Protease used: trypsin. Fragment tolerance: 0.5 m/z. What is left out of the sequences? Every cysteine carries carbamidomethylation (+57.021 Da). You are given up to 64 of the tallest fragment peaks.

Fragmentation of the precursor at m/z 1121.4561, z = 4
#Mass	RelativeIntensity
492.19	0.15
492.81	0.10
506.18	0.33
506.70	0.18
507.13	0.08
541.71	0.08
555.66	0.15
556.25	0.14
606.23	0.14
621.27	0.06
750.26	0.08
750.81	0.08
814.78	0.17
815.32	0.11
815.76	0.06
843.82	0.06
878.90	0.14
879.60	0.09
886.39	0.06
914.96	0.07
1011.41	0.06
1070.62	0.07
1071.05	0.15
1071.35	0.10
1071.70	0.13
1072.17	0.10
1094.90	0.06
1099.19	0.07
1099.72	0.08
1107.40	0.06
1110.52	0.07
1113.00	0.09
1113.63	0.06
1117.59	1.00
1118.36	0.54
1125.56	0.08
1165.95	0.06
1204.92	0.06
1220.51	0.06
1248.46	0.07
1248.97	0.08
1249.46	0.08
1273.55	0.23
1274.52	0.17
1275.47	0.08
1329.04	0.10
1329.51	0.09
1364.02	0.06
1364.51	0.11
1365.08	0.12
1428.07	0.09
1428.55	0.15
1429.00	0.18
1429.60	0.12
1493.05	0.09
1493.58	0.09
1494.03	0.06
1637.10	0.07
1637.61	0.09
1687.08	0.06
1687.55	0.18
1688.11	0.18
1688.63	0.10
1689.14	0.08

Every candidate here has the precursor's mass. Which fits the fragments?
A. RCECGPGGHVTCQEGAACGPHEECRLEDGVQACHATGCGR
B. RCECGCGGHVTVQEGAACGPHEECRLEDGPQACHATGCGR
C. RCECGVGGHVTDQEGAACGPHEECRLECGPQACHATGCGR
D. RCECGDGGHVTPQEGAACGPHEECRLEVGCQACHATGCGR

A. Matching b and y ions: 29 for A, 17 for B, 13 for C and 8 for D.

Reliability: 0.98
Assigned peaks: y6+ (621.27), y10+ (1117.59), y12+ (1273.55), y21++ (1220.51), y22++ (1248.97), y23++ (1329.04), y23+++ (886.39), y24++ (1364.02), y26++ (1428.55), y27++ (1493.05), y29++ (1637.10), y30++ (1687.55), b4+ (606.23), b9+ (1011.41), b9++ (506.18), b10+ (1110.52), b10++ (555.66), b13++ (750.26), b14++ (814.78), b16++ (878.90), b20++ (1071.70), y12+ 13C (1274.52)